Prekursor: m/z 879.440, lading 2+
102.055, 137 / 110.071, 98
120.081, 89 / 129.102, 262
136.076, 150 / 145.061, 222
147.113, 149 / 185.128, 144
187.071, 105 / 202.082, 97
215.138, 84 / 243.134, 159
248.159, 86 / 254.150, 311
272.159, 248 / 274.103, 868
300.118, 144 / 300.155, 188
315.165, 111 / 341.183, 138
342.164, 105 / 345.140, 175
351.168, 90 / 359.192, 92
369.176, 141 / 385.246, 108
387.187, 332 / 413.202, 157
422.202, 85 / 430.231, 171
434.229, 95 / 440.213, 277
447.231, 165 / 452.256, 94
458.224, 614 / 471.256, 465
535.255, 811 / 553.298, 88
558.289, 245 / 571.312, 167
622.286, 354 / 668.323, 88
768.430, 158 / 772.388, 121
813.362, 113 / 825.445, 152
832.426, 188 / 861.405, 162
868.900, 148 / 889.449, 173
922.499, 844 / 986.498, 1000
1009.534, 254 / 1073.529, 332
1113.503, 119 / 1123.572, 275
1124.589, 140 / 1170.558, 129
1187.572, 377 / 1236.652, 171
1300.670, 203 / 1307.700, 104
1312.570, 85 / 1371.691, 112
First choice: SGELALNSPGPLSPSGM[+15.9949]K, almost certain
Explained intensity: 76%
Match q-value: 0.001
Organism: Homo sapiens
Measured neutral mass: 1756.865 Da
Cleavage: one end was not made by the enzyme
Order not fixed by the main ion series: S1-G2, P11-L12, P14-S15, G16-M17
Peak annotations: y10 = 986.498, b3 = 274.103, y10-CH4SO = 922.499, y5 = 535.255, b5 = 458.224, y5-CH4SO = 471.256, y12 = 1187.572, y6 = 622.286, y11 = 1073.529, b4 = 387.187, b5-H2O = 440.213, y12-CH4SO = 1123.572, y1-H2O = 129.102, y11-CH4SO = 1009.534, y6-CH4SO = 558.289, b2 = 145.061, y8 = 832.426, int GEL = 300.155, y9 = 889.449, a5 = 430.231, y13-CH4SO = 1236.652, b6 = 571.312, int EL = 243.134, y8-CH4SO = 768.430, y9-CH4SO = 825.445, y1 = 147.113, int LA = 185.128, b4-H2O = 369.176, imm E = 102.055, b8 = 772.388, y14 = 1371.691, int LNS = 315.165, int GE = 187.071, y14-CH4SO = 1307.700, int NS = 202.082, a4 = 359.192, y3 = 351.168, b6-H2O = 553.298, b7-NH3 = 668.323, int EL-CO = 215.138

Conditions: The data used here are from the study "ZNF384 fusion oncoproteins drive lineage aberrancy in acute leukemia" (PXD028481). The sample derives from Homo sapiens. The digesting enzyme was trypsin. Fragment spectra were generated by HCD and measured on Q Exactive.